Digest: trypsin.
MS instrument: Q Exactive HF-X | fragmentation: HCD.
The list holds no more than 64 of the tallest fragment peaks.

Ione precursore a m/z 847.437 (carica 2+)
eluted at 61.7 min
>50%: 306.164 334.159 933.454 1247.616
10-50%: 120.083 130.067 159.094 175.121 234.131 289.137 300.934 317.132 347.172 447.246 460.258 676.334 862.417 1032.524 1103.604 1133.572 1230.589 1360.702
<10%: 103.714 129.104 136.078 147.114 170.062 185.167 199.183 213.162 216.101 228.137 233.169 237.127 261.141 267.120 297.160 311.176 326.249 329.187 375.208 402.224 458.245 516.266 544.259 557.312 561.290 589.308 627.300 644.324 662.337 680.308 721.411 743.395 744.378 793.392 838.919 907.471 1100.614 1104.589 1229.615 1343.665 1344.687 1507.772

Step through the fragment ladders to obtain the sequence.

The precursor at m/z 847.437, charge 2+, has a neutral mass of 1692.859 Da.

y series read C-terminus first; origin at water plus a proton (19.018):
y1 175.121: +156.103 = R
y3 347.172: +172.051 = maybe D + G; order not shown
y4 460.258: +113.086 = L/I
y6 676.334: +216.076 = maybe C + L/I, or D + T, or E + S; order not shown
y7 862.417: +186.083 = W
y8 933.454: +71.037 = A
y9 1032.524: +99.070 = V
y10 1133.572: +101.048 = T
y11 1247.616: +114.044 = N
y12 1360.702: +113.086 = L/I
y13 1507.772: +147.070 = F
Beyond the last y ion, up to the whole peptide (MH+): 186.09 = W

b series, read from the N-terminus, beginning at a proton (1.007):
b2 334.159: +333.152 = maybe F + W; order not shown
b3 447.246: +113.087 = L/I
b4 561.290: +114.044 = N
b5 662.337: +101.047 = T

Reading, N- to C-terminus: WFLNTVAW[gap 216.076]L[gap 172.051]R (unresolved stretches are given as masses). L is written for L/I.

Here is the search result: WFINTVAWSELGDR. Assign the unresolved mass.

216.076 Da is SE, whose residues add up to 216.075.
172.051 Da is GD, whose residues add up to 172.048.
The peptide's calculated mass is 1692.826 Da.

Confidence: 90%
Assignments: y1 at 175.121 | y3 at 347.172 | y4 at 460.258 | y6 at 676.334 | y7 at 862.417 | y8 at 933.454 | y9 at 1032.524 | y10 at 1133.572 | y11 at 1247.616 | y12 at 1360.702 | y13 at 1507.772 | b2 at 334.159 | b3 at 447.246 | b4 at 561.290 | b5 at 662.337 | y11-H2O at 1229.615 | y11-NH3 at 1230.589 | y12-NH3 at 1343.665 | b4-NH3 at 544.259 | b5-H2O at 644.324 | b6-H2O at 743.395 | b6-NH3 at 744.378 | a2 at 306.164 | prec-NH3++ at 838.919 | internal-NT at 216.101 | internal-IN at 228.137 | internal-INT-H2O at 311.176 | internal-INT at 329.187 | internal-FIN at 375.208 | internal-TVAW at 458.245 | imm. F at 120.083 | imm. W at 159.094